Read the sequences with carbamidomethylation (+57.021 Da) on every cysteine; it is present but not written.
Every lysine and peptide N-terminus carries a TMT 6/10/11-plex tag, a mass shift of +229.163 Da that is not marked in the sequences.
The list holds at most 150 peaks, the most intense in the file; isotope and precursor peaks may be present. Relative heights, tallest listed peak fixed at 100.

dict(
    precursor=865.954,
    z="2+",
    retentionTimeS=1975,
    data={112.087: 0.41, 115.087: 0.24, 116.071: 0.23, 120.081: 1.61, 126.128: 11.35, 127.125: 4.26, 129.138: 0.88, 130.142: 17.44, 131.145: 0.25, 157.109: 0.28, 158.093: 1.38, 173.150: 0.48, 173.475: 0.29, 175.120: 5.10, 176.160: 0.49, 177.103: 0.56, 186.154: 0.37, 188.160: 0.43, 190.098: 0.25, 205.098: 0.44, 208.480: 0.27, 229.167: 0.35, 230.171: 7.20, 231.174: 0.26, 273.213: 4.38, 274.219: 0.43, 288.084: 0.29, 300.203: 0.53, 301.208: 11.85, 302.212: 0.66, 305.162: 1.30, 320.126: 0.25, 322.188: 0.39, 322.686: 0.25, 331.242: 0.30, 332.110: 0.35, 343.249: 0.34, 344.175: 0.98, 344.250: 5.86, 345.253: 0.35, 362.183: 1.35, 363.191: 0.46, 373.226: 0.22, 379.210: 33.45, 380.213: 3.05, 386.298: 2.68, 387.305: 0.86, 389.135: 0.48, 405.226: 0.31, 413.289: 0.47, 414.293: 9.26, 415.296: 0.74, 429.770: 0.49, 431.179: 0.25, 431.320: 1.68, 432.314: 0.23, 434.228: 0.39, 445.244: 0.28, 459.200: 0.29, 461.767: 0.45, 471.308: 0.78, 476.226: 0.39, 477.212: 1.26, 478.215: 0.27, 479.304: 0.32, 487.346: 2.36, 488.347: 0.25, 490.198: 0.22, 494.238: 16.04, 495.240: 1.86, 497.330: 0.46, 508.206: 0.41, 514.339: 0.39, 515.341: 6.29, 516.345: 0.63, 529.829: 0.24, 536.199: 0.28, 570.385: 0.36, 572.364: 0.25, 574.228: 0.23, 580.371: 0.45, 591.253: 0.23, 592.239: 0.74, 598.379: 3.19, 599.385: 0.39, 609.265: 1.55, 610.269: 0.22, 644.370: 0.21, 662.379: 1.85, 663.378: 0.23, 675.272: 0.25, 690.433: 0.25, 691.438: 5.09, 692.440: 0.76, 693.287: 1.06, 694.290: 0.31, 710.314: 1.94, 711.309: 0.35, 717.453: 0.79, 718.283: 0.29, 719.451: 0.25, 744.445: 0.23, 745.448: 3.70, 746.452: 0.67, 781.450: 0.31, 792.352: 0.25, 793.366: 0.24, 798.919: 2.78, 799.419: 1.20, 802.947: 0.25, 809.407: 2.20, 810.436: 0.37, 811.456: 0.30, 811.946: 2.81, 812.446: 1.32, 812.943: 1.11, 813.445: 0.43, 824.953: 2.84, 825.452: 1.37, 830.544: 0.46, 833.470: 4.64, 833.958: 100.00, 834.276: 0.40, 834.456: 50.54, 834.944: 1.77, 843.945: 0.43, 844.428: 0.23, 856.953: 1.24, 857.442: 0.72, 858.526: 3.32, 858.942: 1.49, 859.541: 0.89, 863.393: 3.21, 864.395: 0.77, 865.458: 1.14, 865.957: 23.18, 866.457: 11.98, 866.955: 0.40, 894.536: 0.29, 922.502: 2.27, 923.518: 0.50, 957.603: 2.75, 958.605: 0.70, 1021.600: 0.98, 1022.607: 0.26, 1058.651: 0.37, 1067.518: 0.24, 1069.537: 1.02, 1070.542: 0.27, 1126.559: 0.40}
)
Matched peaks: imm. R-NH3 112.087 | imm. F 120.081 | reporter ion 126.128 | reporter ion 127.125 | reporter ion 129.138 | reporter ion 130.142 | reporter ion 131.145 | y1-H2O 157.109 | y1-NH3 158.093 | y1 175.120 | int GF-CO 177.103 | int GF 205.098 | intact tag 230.171 | intact tag iso1 231.174 | a1 273.213 | a1 iso1 274.219 | int DDG 288.084 | b1 301.208 | b1 iso1 302.212 | y2-NH3 305.162 | int DGF 320.126 | y2 322.188 | int TDD 332.110 | y3-NH3 362.183 | y3 379.210 | y3 iso1 380.213 | a2 386.298 | a2 iso1 387.305 | b2 414.293 | b2 iso1 415.296 | int VTDD 431.179 | y4-H2O 476.226 | y4-NH3 477.212 | y4-NH3 iso1 478.215 | a3 487.346 | a3 iso1 488.347 | y4 494.238 | y4 iso1 495.240 | b3-H2O 497.330 | b3 515.341 | b3 iso1 516.345 | y5-H2O 591.253 | y5-NH3 592.239 | b4-CH4SO 598.379 | b4-CH4SO iso1 599.385 | y5 609.265 | y5 iso1 610.269 | b4-H2O 644.370 | b4 662.379 | b4 iso1 663.378 | y6-NH3 693.287 | y6-NH3 iso1 694.290 | y6 710.314 | b5-CH4SO 745.448 | b5-CH4SO iso1 746.452 | y7-NH3 792.352 | p-CH4SO^2 833.958 | p-CH4SO^2 iso1 834.456 | p-H2O^2 856.953 | p-NH3^2 857.442 | b6-CH4SO 858.526 | p^2 865.957 | p^2 iso1 866.457 | p^2 iso2 866.955 | b7-CH4SO 957.603 | b7-CH4SO iso1 958.605 | b7 1021.600 | b7 iso1 1022.607 | b8-CH4SO 1058.651 | y9 1069.537 | y9 iso1 1070.542
Putative peptide: ALTM[+15.9949]FLVTDDGFR
Confidence in the match: 99%
Mods: oxidation on M4
Chemical formula: C75[13C]4H124N17[15N]O23S
Theoretical neutral mass: 1729.8912 Da
Backbone bonds with an ion: 10 of 12
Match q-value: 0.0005
Taxon: Chlamydomonas reinhardtii
Observed mass: 1729.893 Da
Order not fixed by the main ion series: F5-V7

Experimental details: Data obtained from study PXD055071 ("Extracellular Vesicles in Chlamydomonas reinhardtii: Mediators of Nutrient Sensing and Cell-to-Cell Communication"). The origin of the sample is Chlamydomonas reinhardtii. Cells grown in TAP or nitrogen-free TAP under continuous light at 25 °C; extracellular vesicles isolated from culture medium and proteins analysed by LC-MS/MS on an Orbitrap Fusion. Experimental condition: material: extracellular vesicles from culture medium. Digest: trypsin. Acquisition: HCD on Orbitrap Fusion.